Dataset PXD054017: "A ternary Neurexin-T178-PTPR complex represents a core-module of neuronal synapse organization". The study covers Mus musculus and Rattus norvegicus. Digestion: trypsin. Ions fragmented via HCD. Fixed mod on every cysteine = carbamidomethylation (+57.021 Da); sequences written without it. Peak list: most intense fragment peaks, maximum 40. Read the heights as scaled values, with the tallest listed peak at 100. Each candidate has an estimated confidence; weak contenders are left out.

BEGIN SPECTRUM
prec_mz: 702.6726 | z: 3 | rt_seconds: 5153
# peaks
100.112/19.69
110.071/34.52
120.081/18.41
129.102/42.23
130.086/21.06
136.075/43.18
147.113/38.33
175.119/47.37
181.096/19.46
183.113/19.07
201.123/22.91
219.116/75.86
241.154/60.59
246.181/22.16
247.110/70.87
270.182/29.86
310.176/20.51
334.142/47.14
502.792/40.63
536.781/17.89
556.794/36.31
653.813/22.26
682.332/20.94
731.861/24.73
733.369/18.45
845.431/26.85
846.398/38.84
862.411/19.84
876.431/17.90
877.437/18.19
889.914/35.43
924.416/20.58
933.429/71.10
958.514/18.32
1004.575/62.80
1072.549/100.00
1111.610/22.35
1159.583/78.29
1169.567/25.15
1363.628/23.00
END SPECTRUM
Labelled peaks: 147.113 y1, 246.181 y2, 1169.567 y10, 653.813 y11(2+), 682.332 y12(2+), 731.861 y13(2+), 846.398 y15(2+), 889.914 y16(2+), 933.429 y17(2+), 241.154 b2, 129.102 y1-H2O, 130.086 y1-NH3, 924.416 y17-H2O(2+), 310.176 b3-H2O, 110.071 imm. H, 136.075 imm. Y
Peptide call: [Formyl]-IVSSNDVGHDEYSTQSLVK (prob. 75%); or anything else (prob. 25%)